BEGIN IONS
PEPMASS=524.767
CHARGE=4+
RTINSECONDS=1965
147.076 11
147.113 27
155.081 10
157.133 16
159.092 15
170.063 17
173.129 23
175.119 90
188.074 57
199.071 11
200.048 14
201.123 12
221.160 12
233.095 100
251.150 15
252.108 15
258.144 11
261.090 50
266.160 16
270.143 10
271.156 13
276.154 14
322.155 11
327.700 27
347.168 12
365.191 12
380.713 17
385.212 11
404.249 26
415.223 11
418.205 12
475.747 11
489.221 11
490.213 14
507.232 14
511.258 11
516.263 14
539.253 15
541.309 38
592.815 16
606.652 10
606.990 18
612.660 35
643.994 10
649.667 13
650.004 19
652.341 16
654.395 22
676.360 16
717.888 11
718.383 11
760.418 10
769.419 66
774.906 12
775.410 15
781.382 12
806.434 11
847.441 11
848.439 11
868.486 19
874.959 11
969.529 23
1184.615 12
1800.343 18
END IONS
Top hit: MESSINHISQTVDIHKEK (high)
Calculated monoisotopic mass: 2095.0368 Da
Bond coverage: 13 of 17
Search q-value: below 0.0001
Annotation:
a(2)	233.095
y(6)	769.419
b(2)	261.090
y(4)	541.309
y(16) 3+	612.660
y(5) 2+	327.700
y(1)	147.113
y(3)	404.249
int. SI-CO	173.129
y(8)	969.529
y(5)	654.395
y(7)	868.486
int. HK	266.160
y(10) 2+	592.815
int. HI	251.150
y(13) 2+ iso1	775.410
int. NH	252.108
y(2)	276.154
y(4) 2+	271.156
int. INH	365.191
y(13) 2+	774.906
y(10)	1184.615
int. SI	201.123
y(12) 2+ iso1	718.383
y(15) 2+	874.959
y(2)-H2O	258.144
y(12) 2+	717.888
y(6) 2+	385.212

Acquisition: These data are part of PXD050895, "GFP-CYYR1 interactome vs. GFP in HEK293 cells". The sample comes from Homo sapiens. Conditions of this sample: strain: HEK293; material: cell lysate; extract: GFP-Trap affinity pull-down. Proteins were digested with trypsin. For these measurements the instrument was Q Exactive HF-X and fragmentation was done by HCD.